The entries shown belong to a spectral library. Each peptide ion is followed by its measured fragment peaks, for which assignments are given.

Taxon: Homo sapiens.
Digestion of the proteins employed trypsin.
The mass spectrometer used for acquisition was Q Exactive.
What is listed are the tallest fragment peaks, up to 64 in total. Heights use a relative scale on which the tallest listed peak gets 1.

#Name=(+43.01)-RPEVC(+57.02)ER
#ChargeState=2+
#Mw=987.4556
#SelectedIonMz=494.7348
# m/z (Th)	int	assignment
473.232	1.00
789.354	0.85	y6+
486.221	0.83	precursor-NH3++
464.718	0.22
563.260	0.18	y4+
771.341	0.16	y6-H2O+
732.400	0.08
452.258	0.08
769.329	0.07
395.181	0.07	y6++
829.457	0.06
743.353	0.06
525.276	0.05	b4+
175.119	0.04	y1+
268.958	0.04
426.209	0.04	b3+
200.114	0.03	b1+
443.708	0.03
403.729	0.03
158.092	0.01	y1-NH3+
183.087	0.01
227.102	0.01	internal-PE
$$$$
Match probability: 90%

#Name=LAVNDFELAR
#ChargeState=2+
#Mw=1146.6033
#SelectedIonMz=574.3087
# m/z (Th)	int	assignment
864.420	1.00	y7+
963.491	0.79	y8+
635.350	0.35	y5+
750.379	0.30	y6+
1034.527	0.30	y9+
847.400	0.12	y7-NH3+
488.282	0.09	y4+
511.036	0.08
185.128	0.05	b2+
157.134	0.03	a2+
175.119	0.02	y1+
359.239	0.02	y3+
120.081	0.01	imm F
422.466	0.01
129.102	0.01
197.128	0.01
$$$$
Match probability: 99%

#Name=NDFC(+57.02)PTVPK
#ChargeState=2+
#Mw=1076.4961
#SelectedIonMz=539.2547
# m/z (Th)	int	assignment
541.335	1.00	y5+
973.445	0.65
244.166	0.58	y2+
848.434	0.56	y7+
701.365	0.51	y6+
377.146	0.28	b3+
963.460	0.28	y8+
440.195	0.23
230.077	0.19	b2+
341.127	0.16
359.136	0.16	b3-H2O+
458.208	0.15	internal-C(+57.02)PTV
613.207	0.12
280.166	0.12	internal-PTV-H2O
587.264	0.12
488.196	0.11
308.106	0.10	internal-FC(+57.02)
184.072	0.09
202.082	0.08	a2+
226.155	0.07	y2-H2O+
120.081	0.07	imm F
343.234	0.06	y3+
263.139	0.06
430.211	0.06
236.041	0.05
318.109	0.05
185.056	0.05
433.118	0.05
298.177	0.04	internal-PTV
423.133	0.04	internal-DFC(+57.02)
147.113	0.04	y1+
181.097	0.04	internal-PT-H2O
235.108	0.04
332.124	0.03
129.102	0.03	y1-H2O+
165.102	0.03
133.043	0.02	imm C(cam)
167.045	0.02
199.108	0.02	internal-PT
310.023	0.02
213.050	0.02	b2-NH3+
232.112	0.02
314.115	0.02
160.042	0.02
291.081	0.02
215.139	0.01
143.045	0.01
210.026	0.01
136.076	0.01
157.061	0.01
130.087	0.01	y1-NH3+
175.119	0.01
273.087	0.01
178.053	0.01
$$$$
Match probability: 99%

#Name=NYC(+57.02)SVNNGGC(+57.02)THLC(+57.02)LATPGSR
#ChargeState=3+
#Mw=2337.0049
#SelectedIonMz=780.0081
# m/z (Th)	int	assignment
861.427	1.00	y8+
974.512	0.78	y9+
849.394	0.63
857.892	0.58	y16++
416.226	0.37	y4+
1090.522	0.34
1111.570	0.33	y10+
544.283	0.24
852.460	0.24
743.850	0.22	y14++
594.295	0.21
588.311	0.21	y6+
765.438	0.20
517.272	0.20	y5+
250.119	0.17	a2+
739.804	0.16
701.393	0.16	y7+
942.423	0.15	y18-NH3++
438.144	0.14	b3+
800.868	0.12	y15++
278.113	0.08	b2+
521.199	0.07
136.076	0.05	imm Y
638.827	0.05
606.803	0.04	y11++
210.025	0.04
329.127	0.03	internal-C(+57.02)SV-H2O
175.118	0.03	y1+
399.201	0.03	y4-NH3+
347.136	0.03	internal-C(+57.02)SV
464.178	0.02
173.056	0.02
428.180	0.02
411.247	0.02
233.091	0.02
312.176	0.02
356.192	0.02
421.118	0.02	b3-NH3+
402.009	0.02
397.884	0.02
383.170	0.02
133.042	0.02	imm C(cam)
351.131	0.01
302.098	0.01
312.096	0.01
232.142	0.01
325.745	0.01
315.728	0.01
230.059	0.01
178.053	0.01
$$$$
Match probability: 99%